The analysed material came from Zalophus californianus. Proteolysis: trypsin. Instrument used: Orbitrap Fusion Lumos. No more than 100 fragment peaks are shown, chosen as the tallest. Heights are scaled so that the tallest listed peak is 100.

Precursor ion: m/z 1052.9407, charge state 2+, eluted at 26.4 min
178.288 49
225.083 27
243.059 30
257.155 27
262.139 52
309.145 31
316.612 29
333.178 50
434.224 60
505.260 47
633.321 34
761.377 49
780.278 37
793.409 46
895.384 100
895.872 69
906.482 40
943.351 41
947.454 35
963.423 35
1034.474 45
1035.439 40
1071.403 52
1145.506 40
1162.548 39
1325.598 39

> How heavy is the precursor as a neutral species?
The neutral mass is 2103.867 Da, from (m/z − 1.00728) × 2.

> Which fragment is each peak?
262.14 = y2 | 333.18 = y3 | 434.22 = y4 | 505.26 = y5 | 633.32 = y6 | 761.38 = y8 | 947.45 = y10 | 1034.47 = y11 | 1162.55 = y12 | 1325.60 = y13 | 895.38 = y17++ | 780.28 = b7 | 943.35 = b8 | 1071.40 = b9 | 1145.51 = y12-NH3

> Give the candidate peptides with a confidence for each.
EADPDDHYQSGEGAQATADK
Probability: 0.99
Runners-up: none close

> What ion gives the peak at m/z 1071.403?
The peak at m/z 1071.403 comes from b9, that is, the first 9 residues (EADPDDHYQ), charge 1+.

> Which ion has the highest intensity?
The annotation at m/z 895.384 is y17++, which stands for the last 17 residues (PDDHYQSGEGAQATADK), charge 2+.